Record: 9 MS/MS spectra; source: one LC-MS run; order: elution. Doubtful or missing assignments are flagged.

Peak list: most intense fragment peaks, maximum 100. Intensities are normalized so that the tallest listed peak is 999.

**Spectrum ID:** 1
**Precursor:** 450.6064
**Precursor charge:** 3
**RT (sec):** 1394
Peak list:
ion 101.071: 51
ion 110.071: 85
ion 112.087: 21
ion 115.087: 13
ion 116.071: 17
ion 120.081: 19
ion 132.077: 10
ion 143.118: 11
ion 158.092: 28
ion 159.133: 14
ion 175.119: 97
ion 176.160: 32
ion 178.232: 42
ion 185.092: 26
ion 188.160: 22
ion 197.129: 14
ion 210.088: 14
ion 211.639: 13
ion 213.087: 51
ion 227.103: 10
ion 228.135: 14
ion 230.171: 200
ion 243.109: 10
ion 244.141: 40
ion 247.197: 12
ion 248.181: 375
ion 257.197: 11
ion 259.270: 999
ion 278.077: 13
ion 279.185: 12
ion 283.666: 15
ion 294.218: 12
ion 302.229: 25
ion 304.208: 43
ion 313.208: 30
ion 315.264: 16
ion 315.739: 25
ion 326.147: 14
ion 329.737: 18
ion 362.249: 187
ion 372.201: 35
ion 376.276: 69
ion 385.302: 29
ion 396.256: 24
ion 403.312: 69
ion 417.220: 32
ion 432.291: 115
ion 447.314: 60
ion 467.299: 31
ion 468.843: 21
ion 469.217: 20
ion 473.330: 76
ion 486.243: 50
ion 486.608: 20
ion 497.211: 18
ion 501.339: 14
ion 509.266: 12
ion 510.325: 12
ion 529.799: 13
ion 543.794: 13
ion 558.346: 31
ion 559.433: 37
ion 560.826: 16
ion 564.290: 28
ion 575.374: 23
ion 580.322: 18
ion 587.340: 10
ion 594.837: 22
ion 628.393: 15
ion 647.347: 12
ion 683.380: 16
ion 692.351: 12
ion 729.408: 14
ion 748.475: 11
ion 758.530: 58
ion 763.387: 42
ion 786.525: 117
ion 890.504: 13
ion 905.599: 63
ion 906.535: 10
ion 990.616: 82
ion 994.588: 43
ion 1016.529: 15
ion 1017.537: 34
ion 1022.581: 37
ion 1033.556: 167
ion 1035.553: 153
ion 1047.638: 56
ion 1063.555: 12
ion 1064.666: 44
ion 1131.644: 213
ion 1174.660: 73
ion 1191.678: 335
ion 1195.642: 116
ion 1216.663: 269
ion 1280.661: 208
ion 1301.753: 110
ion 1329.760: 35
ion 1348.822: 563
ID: [+229.1629]-K[+229.1629]AQFGGQR (90%)
Elemental formula: C54[13C]8H102N16[15N]2O15
Calculated monoisotopic mass: 1348.7981 Da
Error: -0.5 ppm
Order not fixed by the main ion series: none
Identified fragments:
* 175.119 = y1+
* 417.220 = y4+
* 564.290 = y5+
* 692.351 = y6+
* 763.387 = y7+
* 294.218 = b1++
* 329.737 = b2++
* 786.525 = b3+
* 467.299 = b4++
* 990.616 = b5+
* 1047.638 = b6+
* 158.092 = y1-NH3+
* 559.433 = a1+
* 758.530 = a3+
* 101.071 = imm Q
* 112.087 = imm R-NH3
* 120.081 = imm F
* 230.171 = cleaved tag

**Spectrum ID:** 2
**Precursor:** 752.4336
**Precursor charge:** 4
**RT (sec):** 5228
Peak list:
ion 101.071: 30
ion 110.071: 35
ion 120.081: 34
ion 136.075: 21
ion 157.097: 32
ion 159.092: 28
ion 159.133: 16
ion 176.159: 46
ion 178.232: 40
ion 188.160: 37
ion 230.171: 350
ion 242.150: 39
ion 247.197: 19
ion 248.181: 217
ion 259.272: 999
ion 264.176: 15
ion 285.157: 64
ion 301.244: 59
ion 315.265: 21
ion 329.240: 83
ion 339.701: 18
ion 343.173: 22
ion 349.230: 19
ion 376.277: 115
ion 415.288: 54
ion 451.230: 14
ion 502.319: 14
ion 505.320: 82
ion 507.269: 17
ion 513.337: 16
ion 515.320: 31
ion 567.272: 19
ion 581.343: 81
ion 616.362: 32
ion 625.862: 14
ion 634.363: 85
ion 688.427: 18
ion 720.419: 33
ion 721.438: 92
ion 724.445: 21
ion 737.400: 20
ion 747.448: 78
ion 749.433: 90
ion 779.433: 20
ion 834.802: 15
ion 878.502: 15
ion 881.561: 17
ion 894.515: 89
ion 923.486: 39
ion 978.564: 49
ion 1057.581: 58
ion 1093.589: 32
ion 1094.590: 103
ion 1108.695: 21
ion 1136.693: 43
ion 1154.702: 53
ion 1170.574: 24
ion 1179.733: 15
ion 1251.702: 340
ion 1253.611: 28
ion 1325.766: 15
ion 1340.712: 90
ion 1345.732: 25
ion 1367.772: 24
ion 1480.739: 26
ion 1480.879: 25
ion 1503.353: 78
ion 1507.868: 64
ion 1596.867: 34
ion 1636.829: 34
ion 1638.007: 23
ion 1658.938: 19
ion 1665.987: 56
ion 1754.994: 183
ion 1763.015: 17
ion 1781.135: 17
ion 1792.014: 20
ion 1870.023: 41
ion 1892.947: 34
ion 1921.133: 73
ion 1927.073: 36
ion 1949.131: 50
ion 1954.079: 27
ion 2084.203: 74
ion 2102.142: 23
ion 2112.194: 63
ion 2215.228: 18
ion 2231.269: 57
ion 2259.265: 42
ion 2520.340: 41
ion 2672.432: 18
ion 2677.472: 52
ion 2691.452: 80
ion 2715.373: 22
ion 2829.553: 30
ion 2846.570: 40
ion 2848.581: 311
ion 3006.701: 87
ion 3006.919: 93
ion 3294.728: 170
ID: [+229.1629]-VWTYK[+229.1629]DGK[+229.1629]PWYFLEEK[+229.1629] via the M+1 peak (99%)
Elemental formula: C135[13C]16H221N25[15N]4O34
Calculated monoisotopic mass: 3004.6874 Da
Order not fixed by the main ion series: G7-K8, P9-W10
Identified fragments:
* 376.277 = y1+
* 505.320 = y2+
* 634.363 = y3+
* 747.448 = y4+
* 894.515 = y5+
* 1057.581 = y6+
* 1340.712 = y8+
* 1754.994 = y10+
* 1870.023 = y11+
* 2677.472 = y15+
* 329.240 = b1+
* 515.320 = b2+
* 616.362 = b3+
* 779.433 = b4+
* 1136.693 = b5+
* 1665.987 = b8+
* 1949.131 = b10+
* 2112.194 = b11+
* 2259.265 = b12+
* 301.244 = a1+
* 1108.695 = a5+
* 1638.007 = a8+
* 1921.133 = a10+
* 2084.203 = a11+
* 2231.269 = a12+
* 1503.353 = parent++
* 737.400 = internal TYK[+229.1629]D
* 120.081 = imm F
* 136.075 = imm Y
* 159.092 = imm W
* 230.171 = cleaved tag

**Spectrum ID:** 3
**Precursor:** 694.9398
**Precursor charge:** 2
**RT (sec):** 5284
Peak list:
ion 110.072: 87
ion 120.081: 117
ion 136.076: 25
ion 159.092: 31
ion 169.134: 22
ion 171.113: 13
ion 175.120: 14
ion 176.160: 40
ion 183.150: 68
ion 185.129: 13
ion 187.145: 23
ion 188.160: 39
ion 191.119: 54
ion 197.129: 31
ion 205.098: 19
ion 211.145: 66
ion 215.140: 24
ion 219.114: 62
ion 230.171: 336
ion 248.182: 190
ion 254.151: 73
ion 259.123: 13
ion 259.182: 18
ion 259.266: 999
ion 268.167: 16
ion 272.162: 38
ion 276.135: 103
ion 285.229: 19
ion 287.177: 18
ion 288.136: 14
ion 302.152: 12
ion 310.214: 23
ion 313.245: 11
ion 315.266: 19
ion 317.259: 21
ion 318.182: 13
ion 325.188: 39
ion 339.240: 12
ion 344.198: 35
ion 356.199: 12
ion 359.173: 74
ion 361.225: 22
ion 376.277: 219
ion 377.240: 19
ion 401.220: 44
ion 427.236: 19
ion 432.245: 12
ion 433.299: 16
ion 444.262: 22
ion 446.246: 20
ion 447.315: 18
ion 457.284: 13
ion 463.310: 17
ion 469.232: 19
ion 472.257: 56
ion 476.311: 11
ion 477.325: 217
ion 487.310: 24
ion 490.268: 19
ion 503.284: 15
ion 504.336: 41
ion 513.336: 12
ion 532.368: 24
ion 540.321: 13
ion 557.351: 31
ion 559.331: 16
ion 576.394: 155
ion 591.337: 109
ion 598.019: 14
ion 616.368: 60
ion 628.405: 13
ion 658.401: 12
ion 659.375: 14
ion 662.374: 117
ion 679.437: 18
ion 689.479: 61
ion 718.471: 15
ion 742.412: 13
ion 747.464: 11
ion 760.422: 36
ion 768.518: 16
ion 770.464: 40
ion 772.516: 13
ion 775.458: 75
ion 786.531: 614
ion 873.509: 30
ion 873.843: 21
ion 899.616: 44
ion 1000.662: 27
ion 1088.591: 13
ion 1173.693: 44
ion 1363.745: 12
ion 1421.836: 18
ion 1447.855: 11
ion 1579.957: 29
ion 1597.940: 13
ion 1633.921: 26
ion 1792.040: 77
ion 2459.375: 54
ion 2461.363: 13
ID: AFGLTIPLVTK[+229.1629] (99%)
Elemental formula: C64[13C]4H114N13[15N]O16
Calculated monoisotopic mass: 1387.8642 Da
Error: +0.6 ppm
Order not fixed by the main ion series: A1-F2
Identified fragments:
* 376.277 = y1+
* 477.325 = y2+
* 576.394 = y3+
* 689.479 = y4+
* 786.531 = y5+
* 899.616 = y6+
* 1000.662 = y7+
* 219.114 = b2+
* 276.135 = b3+
* 490.268 = b5+
* 768.518 = y5-H2O+
* 472.257 = b5-H2O+
* 191.119 = a2+
* 254.151 = internal GLT-H2O
* 272.162 = internal GLT
* 310.214 = internal PLV
* 318.182 = internal FGL
* 120.081 = imm F
* 230.171 = cleaved tag

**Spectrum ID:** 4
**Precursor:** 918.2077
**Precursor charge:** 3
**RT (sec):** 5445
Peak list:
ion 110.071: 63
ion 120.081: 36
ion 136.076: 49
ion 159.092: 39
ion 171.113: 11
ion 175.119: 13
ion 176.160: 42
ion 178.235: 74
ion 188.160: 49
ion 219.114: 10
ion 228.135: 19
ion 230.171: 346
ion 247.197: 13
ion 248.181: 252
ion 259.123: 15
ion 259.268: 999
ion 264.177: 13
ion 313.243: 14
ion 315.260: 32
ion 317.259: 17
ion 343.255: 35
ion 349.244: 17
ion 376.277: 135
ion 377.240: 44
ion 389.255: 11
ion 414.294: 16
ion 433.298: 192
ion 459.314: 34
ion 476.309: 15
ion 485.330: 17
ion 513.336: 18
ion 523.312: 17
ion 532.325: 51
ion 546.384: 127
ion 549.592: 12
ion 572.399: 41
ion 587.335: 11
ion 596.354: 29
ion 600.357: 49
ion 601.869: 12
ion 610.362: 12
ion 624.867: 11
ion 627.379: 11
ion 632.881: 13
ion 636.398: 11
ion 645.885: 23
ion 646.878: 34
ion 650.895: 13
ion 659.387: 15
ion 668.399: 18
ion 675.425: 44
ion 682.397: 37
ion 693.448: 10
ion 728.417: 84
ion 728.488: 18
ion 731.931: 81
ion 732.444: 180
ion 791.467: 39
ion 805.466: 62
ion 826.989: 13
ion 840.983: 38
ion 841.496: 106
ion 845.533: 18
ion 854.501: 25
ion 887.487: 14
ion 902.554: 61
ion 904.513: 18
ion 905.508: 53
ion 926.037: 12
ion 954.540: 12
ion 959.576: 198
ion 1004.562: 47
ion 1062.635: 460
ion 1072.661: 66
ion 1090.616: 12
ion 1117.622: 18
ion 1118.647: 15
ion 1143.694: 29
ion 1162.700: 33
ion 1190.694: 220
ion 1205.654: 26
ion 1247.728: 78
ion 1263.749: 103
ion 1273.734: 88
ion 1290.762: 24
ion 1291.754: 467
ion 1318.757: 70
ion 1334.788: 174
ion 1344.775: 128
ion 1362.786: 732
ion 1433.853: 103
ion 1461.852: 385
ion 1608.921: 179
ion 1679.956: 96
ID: [+229.1629]-FVK[+229.1629]NDQTAVFALGGLGEIGK[+229.1629] via the M+1 peak (99%)
Elemental formula: C118[13C]12H210N27[15N]3O34
Calculated monoisotopic mass: 2750.5939 Da
Order not fixed by the main ion series: K3-D5
Identified fragments:
* 376.277 = y1+
* 433.298 = y2+
* 546.384 = y3+
* 675.425 = y4+
* 732.444 = y5+
* 845.533 = y6+
* 902.554 = y7+
* 959.576 = y8+
* 1072.661 = y9+
* 1143.694 = y10+
* 1290.762 = y11+
* 645.885 = y11++
* 377.240 = b1+
* 476.309 = b2+
* 1062.635 = b5+
* 1190.694 = b6+
* 1291.754 = b7+
* 1362.786 = b8+
* 1461.852 = b9+
* 1608.921 = b10+
* 1679.956 = b11+
* 523.312 = b5-NH3++
* 587.335 = b6-NH3++
* 1273.734 = b7-H2O+
* 1344.775 = b8-H2O+
* 349.244 = a1+
* 1162.700 = a6+
* 1263.749 = a7+
* 1334.788 = a8+
* 1433.853 = a9+
* 171.113 = internal AV
* 219.114 = internal FA
* 228.135 = internal LGG
* 120.081 = imm F
* 230.171 = cleaved tag

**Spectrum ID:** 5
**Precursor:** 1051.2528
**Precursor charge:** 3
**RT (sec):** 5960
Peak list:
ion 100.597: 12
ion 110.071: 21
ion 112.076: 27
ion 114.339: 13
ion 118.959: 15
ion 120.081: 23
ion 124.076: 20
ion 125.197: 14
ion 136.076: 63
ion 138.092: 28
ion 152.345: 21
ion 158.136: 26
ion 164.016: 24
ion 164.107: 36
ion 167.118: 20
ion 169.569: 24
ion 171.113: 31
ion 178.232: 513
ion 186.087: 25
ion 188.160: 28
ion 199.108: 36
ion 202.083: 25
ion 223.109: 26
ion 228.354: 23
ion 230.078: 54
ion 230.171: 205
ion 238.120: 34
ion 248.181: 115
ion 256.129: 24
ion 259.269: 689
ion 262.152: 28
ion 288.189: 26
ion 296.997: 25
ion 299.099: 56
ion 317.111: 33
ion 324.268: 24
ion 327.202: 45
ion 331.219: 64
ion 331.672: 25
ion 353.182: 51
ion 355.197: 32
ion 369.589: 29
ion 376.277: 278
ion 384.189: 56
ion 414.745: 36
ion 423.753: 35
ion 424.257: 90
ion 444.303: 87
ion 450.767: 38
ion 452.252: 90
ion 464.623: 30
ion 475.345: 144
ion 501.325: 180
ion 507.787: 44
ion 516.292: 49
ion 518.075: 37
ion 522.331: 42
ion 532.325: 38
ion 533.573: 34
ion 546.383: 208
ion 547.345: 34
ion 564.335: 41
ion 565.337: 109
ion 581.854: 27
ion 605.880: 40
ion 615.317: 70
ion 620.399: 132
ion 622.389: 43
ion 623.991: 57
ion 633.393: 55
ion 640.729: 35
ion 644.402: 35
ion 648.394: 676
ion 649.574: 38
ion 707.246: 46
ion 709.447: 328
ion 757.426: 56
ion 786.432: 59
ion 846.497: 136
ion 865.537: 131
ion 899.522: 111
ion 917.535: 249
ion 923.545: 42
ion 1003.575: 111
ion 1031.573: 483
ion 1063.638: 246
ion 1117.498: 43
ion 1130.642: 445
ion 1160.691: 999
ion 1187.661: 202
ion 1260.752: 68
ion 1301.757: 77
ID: [+229.1629]-TIGFPTANVGLNN[+0.9840]SYIVPPTGVYAVK[+229.1629] (40%); or [+229.1629]-TIGFPTANVGLN[+0.9840]NSYIVPPTGVYAVK[+229.1629] (40%); or [+229.1629]-TIGFPTANVGLNNSYIVPPTGVYAVK[+229.1629] via the M+1 peak (10%)
Identified fragments, assuming the first:
* 376.277 = y1+
* 475.345 = y2+
* 546.383 = y3+
* 709.447 = y4+
* 865.537 = y6+
* 1063.638 = y8+
* 532.325 = y8++
* 1160.691 = y9+
* 331.219 = b1+
* 444.303 = b2+
* 501.325 = b3+
* 648.394 = b4+
* 846.497 = b6+
* 917.535 = b7+
* 1031.573 = b8+
* 1130.642 = b9+
* 1187.661 = b10+
* 899.522 = b7-H2O+
* 620.399 = a4+
* 1003.575 = a8+
* 171.113 = internal IG
* 186.087 = internal AN
* 199.108 = internal PT
* 202.083 = internal NN[+0.9840]-CO
* 230.078 = internal NN[+0.9840]
* 238.120 = internal PTG-H2O
* 256.129 = internal PTG
* 299.099 = internal NN[+0.9840]S-H2O
* 317.111 = internal NN[+0.9840]S
* 353.182 = internal PPTG
* 355.197 = internal PTGV
* 384.189 = internal PTAN
* 452.252 = internal PPTGV
* 615.317 = internal PPTGVY
* 120.081 = imm F
* 136.076 = imm Y
* 230.171 = cleaved tag

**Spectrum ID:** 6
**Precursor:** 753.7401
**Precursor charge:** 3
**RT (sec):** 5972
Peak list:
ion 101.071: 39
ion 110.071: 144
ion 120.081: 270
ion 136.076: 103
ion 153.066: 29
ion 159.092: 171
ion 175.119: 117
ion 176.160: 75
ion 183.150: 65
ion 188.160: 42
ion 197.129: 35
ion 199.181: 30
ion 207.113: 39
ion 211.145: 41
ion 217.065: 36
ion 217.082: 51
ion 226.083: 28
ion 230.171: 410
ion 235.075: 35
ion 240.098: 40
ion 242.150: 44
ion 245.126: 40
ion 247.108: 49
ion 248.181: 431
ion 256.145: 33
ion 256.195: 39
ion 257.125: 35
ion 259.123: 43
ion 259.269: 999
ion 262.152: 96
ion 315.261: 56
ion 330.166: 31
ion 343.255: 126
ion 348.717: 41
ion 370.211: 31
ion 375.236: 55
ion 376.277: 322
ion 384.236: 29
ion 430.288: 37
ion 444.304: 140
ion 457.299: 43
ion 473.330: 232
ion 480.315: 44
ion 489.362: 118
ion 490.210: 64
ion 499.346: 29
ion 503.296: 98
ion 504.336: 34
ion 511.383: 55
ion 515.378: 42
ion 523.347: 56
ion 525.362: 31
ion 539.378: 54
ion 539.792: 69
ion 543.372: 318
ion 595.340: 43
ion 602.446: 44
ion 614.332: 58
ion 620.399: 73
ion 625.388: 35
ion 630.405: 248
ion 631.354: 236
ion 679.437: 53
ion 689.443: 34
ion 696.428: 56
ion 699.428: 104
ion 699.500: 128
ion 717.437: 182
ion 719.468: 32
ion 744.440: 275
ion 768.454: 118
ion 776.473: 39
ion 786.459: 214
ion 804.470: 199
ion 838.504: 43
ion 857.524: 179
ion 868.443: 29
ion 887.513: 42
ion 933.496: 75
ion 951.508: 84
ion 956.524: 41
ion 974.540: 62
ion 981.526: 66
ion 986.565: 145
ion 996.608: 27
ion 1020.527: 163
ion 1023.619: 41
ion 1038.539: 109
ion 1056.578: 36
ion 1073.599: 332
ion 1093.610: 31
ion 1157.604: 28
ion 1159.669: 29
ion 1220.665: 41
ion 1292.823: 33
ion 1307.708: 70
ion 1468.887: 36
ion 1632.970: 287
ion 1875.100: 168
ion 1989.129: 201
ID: [+229.1629]-LTVSSSM[+15.9949]SFSELIQQISR via the M+1 peak (99%)
Elemental formula: C94[13C]4H165N24[15N]O33S
Calculated monoisotopic mass: 2257.1827 Da
Order not fixed by the main ion series: none
Identified fragments:
* 175.119 = y1+
* 262.152 = y2+
* 375.236 = y3+
* 503.296 = y4+
* 631.354 = y5+
* 744.440 = y6+
* 857.524 = y7+
* 986.565 = y8+
* 1073.599 = y9+
* 1220.665 = y10+
* 1307.708 = y11+
* 343.255 = b1+
* 444.304 = b2+
* 543.372 = b3+
* 630.405 = b4+
* 717.437 = b5+
* 804.470 = b6+
* 951.508 = b7+
* 1038.539 = b8+
* 245.126 = y2-NH3+
* 614.332 = y5-NH3+
* 1056.578 = y9-NH3+
* 525.362 = b3-H2O+
* 699.428 = b5-H2O+
* 786.459 = b6-H2O+
* 887.513 = b7-CH4SO+
* 933.496 = b7-H2O+
* 974.540 = b8-CH4SO+
* 1020.527 = b8-H2O+
* 315.261 = a1+
* 515.378 = a3+
* 689.443 = a5+
* 776.473 = a6+
* 217.065 = internal SM[+15.9949]-H2O
* 217.082 = internal SE
* 235.075 = internal SM[+15.9949]
* 242.150 = internal IQ
* 257.125 = internal QQ
* 330.166 = internal SEL
* 370.211 = internal IQQ
* 101.071 = imm Q
* 120.081 = imm F
* 230.171 = cleaved tag

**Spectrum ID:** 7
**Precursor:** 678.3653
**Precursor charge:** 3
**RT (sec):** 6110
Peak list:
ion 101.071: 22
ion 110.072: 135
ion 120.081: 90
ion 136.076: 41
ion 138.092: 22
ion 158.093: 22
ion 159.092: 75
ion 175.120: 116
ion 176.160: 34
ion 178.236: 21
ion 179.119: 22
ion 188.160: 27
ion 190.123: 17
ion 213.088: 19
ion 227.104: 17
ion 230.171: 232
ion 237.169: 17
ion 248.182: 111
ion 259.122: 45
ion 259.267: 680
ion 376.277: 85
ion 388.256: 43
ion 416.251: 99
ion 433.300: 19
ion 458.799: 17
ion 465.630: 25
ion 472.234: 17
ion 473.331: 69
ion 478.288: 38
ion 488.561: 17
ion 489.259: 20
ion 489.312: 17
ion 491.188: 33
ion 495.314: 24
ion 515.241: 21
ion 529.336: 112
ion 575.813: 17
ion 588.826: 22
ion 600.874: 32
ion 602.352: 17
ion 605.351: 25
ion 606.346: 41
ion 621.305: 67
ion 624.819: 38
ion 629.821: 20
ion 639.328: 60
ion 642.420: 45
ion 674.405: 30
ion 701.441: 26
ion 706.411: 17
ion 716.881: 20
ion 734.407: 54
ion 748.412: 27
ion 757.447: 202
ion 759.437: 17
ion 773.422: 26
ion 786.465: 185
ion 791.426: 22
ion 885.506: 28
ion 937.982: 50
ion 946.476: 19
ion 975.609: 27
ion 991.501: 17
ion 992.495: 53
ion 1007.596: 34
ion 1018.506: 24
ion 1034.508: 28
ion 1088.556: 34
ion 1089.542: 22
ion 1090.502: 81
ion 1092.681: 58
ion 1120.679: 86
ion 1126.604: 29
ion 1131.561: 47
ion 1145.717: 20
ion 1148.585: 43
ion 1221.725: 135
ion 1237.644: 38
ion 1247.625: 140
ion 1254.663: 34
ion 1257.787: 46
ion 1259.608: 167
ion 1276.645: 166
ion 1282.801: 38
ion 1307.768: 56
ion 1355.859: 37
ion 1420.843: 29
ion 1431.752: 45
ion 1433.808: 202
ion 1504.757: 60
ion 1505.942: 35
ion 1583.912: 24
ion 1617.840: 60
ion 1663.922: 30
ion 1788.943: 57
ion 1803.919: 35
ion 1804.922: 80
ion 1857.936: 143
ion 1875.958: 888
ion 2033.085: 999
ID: [+229.1629]-WILDQPGADIALWGAR with a sodium ion in place of a proton (+21.982 Da) (unlocalised) (90%)
Identified fragments:
* 175.120 = y1+
* 489.259 = y4+
* 786.465 = y7+
* 1148.585 = y11+
* 1276.645 = y12+
* 1504.757 = y14+
* 1617.840 = y15+
* 416.251 = b1+
* 529.336 = b2+
* 642.420 = b3+
* 757.447 = b4+
* 885.506 = b5+
* 1247.625 = b9+
* 1431.752 = b11+
* 158.093 = y1-NH3+
* 472.234 = y4-NH3+
* 1034.508 = y10-NH3+
* 1131.561 = y11-NH3+
* 1259.608 = y12-NH3+
* 629.821 = y12-H2O++
* 388.256 = a1+
* 2033.085 = parent+
* 101.071 = imm Q
* 159.092 = imm W
* 230.171 = cleaved tag

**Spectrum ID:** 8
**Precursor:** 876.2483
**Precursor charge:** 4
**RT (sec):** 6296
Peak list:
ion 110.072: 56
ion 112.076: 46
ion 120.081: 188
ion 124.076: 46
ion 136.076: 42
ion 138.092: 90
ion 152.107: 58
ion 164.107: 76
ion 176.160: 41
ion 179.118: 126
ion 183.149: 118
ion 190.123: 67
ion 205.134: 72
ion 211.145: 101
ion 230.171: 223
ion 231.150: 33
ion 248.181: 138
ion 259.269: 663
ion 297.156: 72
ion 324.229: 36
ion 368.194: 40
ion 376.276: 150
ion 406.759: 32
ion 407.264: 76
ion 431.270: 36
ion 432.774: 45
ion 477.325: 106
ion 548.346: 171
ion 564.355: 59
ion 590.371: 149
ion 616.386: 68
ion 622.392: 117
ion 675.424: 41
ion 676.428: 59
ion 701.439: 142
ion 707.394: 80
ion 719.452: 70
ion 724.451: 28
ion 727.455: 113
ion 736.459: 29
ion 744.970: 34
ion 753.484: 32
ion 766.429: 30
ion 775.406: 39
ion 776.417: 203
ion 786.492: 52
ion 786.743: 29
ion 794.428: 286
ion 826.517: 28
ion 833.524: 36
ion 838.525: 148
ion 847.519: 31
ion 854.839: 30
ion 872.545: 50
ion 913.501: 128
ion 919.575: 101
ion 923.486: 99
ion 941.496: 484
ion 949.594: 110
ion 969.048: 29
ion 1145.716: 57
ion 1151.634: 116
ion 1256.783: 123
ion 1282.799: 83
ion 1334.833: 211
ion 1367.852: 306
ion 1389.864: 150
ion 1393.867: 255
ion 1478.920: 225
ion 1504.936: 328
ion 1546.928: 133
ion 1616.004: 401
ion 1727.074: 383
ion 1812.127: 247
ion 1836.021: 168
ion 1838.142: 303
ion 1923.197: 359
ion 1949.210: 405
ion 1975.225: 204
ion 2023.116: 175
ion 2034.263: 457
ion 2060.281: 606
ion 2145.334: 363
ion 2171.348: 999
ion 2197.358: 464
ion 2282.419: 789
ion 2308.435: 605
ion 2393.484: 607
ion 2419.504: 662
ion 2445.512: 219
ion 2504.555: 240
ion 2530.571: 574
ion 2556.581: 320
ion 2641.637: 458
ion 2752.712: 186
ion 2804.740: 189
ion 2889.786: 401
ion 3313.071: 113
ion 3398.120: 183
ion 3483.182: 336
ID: [+229.1629]-YSLNSFPILTLSVSSDK[+229.1629]DNLQELTK[+229.1629] via the M+2 peak (90%)
Elemental formula: C149[13C]12H262N33[15N]3O49
Calculated monoisotopic mass: 3498.9430 Da
Order not fixed by the main ion series: Y1-N4, P7-I8, L9-V13, S14-D16, K17-L20, E22-L23
Identified fragments:
* 376.276 = y1+
* 477.325 = y2+
* 719.452 = y4+
* 847.519 = y5+
* 1546.928 = y9+
* 1836.021 = y12+
* 707.394 = b4+
* 794.428 = b5+
* 941.496 = b6+
* 1151.634 = b8+
* 701.439 = y4-H2O+
* 776.417 = b5-H2O+
* 923.486 = b6-H2O+
* 766.429 = a5+
* 913.501 = a6+
* 120.081 = imm F
* 136.076 = imm Y
* 230.171 = cleaved tag

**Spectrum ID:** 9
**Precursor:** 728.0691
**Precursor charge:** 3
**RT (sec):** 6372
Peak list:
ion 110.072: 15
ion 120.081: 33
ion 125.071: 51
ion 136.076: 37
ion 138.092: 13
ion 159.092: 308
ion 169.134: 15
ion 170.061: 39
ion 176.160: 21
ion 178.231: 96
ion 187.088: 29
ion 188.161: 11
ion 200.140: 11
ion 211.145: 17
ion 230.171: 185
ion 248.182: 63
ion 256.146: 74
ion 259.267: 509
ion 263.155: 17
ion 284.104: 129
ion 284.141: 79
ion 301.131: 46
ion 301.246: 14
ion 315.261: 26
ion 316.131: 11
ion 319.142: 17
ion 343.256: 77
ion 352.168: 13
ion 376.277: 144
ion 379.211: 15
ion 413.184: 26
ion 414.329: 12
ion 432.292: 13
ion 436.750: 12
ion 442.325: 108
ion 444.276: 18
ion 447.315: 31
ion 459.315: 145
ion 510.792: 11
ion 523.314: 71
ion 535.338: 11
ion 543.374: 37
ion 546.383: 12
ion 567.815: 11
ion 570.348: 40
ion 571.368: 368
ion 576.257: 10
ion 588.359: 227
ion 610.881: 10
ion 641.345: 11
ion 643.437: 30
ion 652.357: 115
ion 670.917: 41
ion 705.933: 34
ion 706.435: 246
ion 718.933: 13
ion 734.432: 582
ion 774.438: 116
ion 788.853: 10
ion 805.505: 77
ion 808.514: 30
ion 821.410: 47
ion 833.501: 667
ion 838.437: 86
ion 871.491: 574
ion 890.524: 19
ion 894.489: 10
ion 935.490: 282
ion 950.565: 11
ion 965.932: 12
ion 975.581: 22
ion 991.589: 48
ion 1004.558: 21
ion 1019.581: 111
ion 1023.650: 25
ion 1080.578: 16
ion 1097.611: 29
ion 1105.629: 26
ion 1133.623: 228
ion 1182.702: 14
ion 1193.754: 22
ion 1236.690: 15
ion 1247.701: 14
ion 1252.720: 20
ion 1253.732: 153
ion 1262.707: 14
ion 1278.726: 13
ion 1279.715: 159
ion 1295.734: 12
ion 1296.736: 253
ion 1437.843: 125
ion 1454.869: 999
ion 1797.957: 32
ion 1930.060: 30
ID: [+229.1629]-LVEYVWNIPWEM[+15.9949]K[+229.1629] via the M+1 peak (99%)
Elemental formula: C99[13C]8H159N19[15N]2O25S
Calculated monoisotopic mass: 2180.1746 Da
Order not fixed by the main ion series: none
Identified fragments:
* 376.277 = y1+
* 523.314 = y2+
* 652.357 = y3+
* 838.437 = y4+
* 935.490 = y5+
* 343.256 = b1+
* 442.325 = b2+
* 571.368 = b3+
* 734.432 = b4+
* 833.501 = b5+
* 1019.581 = b6+
* 1133.623 = b7+
* 459.315 = y2-CH4SO+
* 588.359 = y3-CH4SO+
* 774.438 = y4-CH4SO+
* 821.410 = y4-NH3+
* 871.491 = y5-CH4SO+
* 315.261 = a1+
* 414.329 = a2+
* 543.374 = a3+
* 706.435 = a4+
* 805.505 = a5+
* 991.589 = a6+
* 1105.629 = a7+
* 413.184 = internal PWE
* 136.076 = imm Y
* 159.092 = imm W
* 230.171 = cleaved tag

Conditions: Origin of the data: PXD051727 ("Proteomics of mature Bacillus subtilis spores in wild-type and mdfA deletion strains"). The sample was sourced from Bacillus subtilis PY79. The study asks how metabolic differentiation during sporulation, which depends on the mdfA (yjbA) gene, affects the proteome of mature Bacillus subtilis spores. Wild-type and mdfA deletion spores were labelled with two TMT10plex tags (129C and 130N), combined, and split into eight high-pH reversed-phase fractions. Experimental condition: strain: PY79; material: mature spores; extract: high pH reversed-phase peptide fraction; fraction: 7. The digesting enzyme was trypsin. Instrument | Orbitrap Fusion.